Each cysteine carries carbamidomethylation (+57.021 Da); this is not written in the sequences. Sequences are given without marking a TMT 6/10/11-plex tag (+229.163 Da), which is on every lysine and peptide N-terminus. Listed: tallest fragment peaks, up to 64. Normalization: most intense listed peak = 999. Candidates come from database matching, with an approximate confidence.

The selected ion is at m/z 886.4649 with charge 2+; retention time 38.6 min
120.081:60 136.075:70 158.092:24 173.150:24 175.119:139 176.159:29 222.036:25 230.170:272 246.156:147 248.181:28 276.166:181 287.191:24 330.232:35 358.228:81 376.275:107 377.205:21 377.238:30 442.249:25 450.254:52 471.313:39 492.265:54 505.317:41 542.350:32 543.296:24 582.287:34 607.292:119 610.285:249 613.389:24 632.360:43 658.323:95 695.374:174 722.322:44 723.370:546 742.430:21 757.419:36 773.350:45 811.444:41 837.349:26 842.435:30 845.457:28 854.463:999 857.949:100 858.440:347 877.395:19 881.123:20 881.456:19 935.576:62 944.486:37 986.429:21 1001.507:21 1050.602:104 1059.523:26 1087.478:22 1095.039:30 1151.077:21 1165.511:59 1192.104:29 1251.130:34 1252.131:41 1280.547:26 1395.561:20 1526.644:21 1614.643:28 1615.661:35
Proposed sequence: M[Oxidation]ETN[Deamidated]DLGFIEK
Match probability: 70%
Fragment assignments: 376.275 is y1 +K, 505.317 is y2 +E, 935.576 is y6, 1050.602 is y7 +D, 377.205 is b1 +M[Oxidation], 607.292 is b3 +ET, 722.322 is b4 +N[Deamidated], 837.349 is b5 +D, 442.249 is b2-CH4SO, 543.296 is b3-CH4SO, 658.323 is b4-CH4SO, 773.350 is b5-CH4SO, 854.463 is parent-CH4SO^2+, 120.081 is immonium F, 230.170 is cleaved tag

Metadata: The sample under study is from Oceanidesulfovibrio marinus. Sample conditions: run type: fraction series; strain: CS1; material: cells. Proteins were cut into peptides with trypsin. The instrument in this experiment was Q Exactive Plus; ions were fragmented by HCD.